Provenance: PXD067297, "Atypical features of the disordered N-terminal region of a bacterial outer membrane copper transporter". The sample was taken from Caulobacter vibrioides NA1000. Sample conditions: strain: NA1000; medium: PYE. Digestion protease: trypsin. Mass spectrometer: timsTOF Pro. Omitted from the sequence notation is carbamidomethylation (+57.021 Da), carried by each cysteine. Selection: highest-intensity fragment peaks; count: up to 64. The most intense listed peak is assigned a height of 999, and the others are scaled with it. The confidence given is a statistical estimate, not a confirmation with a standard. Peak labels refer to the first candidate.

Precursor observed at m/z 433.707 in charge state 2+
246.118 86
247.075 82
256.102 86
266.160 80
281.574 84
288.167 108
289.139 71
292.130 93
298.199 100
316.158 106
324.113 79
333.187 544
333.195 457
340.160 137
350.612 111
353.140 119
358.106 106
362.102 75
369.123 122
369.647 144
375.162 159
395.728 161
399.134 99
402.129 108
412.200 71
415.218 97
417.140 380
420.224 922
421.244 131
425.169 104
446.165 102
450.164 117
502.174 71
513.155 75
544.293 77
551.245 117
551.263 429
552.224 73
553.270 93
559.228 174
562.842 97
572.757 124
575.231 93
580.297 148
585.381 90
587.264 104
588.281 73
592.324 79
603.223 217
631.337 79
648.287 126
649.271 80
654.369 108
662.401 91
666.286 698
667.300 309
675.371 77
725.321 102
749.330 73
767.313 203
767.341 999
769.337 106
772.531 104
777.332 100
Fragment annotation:
333.20 y2
420.22 y3
551.26 y4
666.29 y5
767.34 y6
648.29 y5-H2O
649.27 y5-NH3
749.33 y6-H2O
375.16 y6-H2O^2
Likeliest peptide: VTDMSWK
Reliability: very strong
Lower-ranked matches: none close
Formula: C38H59N9O12S
Bond coverage: 5 of 6
Protein: 30S ribosomal protein S1 (CCNA_03702, A0A0H3CCW5)
Organism: Caulobacter vibrioides
Specificity: one end was not made by the enzyme
Order not shown by the fragments: W6-K7